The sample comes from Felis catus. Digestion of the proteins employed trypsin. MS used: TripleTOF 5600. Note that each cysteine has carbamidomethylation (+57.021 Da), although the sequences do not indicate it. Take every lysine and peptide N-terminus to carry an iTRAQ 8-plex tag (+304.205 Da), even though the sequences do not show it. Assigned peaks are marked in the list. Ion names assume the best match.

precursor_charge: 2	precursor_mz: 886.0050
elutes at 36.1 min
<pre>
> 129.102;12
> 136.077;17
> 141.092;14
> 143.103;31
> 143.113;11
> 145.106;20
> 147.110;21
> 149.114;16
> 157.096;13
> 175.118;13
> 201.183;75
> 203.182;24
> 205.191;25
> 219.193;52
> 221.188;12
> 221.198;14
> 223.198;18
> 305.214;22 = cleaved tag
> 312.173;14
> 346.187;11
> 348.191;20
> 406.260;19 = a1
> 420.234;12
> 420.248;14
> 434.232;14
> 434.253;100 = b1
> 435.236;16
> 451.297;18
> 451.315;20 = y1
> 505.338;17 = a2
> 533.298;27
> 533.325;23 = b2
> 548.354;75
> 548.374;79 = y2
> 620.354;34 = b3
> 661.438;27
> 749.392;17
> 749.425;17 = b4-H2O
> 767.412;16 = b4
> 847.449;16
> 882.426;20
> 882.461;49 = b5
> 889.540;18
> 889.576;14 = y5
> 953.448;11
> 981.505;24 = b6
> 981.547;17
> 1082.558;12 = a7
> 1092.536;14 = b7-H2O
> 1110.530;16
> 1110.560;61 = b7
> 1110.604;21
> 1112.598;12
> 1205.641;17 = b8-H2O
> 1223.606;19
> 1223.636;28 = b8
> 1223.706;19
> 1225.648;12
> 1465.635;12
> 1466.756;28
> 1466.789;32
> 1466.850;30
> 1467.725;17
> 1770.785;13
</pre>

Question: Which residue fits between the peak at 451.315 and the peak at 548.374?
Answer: The residue mass of proline (P) is 97.053, which matches the gap of 97.059.

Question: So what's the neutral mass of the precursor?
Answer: That works out to 1769.995 Da: (m/z − 1.00728) × 2.

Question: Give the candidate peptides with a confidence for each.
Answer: EVSFDVELPK
Confidence: almost certain

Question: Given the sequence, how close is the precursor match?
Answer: Calc. m/z 886.0085, error -4.0 ppm.

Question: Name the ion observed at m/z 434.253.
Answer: m/z 434.253 corresponds to b1, i.e. the first residue (E), charge 1+.

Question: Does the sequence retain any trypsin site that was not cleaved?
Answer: Zero missed sites.